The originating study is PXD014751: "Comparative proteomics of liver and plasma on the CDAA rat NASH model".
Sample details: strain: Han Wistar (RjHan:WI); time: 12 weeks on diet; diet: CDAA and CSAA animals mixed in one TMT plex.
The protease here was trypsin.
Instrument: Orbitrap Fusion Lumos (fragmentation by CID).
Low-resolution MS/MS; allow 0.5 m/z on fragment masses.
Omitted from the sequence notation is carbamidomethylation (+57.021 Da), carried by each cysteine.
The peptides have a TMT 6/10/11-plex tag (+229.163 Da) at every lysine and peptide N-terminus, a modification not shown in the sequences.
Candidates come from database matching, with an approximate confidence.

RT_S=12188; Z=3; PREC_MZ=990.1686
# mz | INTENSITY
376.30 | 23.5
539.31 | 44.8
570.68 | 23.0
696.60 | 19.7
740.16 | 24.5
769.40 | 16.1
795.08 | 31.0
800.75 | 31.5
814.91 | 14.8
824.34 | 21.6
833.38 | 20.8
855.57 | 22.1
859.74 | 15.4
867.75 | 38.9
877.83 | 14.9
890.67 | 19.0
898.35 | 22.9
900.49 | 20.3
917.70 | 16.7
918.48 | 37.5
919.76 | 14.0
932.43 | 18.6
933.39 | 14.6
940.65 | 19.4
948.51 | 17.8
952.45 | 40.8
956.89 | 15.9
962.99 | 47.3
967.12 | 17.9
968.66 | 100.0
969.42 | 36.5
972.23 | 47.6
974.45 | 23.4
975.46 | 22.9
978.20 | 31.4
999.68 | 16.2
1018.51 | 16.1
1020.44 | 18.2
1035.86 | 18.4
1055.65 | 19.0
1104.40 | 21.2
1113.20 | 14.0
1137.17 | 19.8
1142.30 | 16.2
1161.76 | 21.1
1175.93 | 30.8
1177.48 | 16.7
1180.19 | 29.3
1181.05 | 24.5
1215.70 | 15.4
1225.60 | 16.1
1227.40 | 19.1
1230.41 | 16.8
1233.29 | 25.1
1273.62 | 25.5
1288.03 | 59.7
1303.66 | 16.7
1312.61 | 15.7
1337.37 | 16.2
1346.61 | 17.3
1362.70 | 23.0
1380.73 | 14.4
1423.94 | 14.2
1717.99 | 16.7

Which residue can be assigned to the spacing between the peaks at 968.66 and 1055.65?
Spacing 86.99 -> serine (S), residue mass 87.03.

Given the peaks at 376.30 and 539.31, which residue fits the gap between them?
With a residue mass of 163.06, tyrosine (Y) matches the gap of 163.01.

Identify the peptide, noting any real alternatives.
1) GLVNNAGISTFGEVEFTSM(+15.99)ETYK	firm, 99%

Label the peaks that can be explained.
m/z 376.30: y(1)
m/z 539.31: y(2)
m/z 769.40: y(4)
m/z 795.08: b(14) 2+
m/z 833.38: y(12) 2+
m/z 855.57: b(7)
m/z 859.74: b(15) 2+
m/z 940.65: a(8)
m/z 948.51: y(14)-H2O 2+
m/z 968.66: b(8)
m/z 1055.65: b(9)
m/z 1104.40: y(7)
m/z 1215.70: b(21) 2+
m/z 1288.03: b(22)-H2O 2+
m/z 1303.66: b(11)
m/z 1362.70: y(9)-H2O
m/z 1380.73: y(9)
m/z 1717.99: b(15)

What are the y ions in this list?
y1, y2, y4, y7, y9 and y12.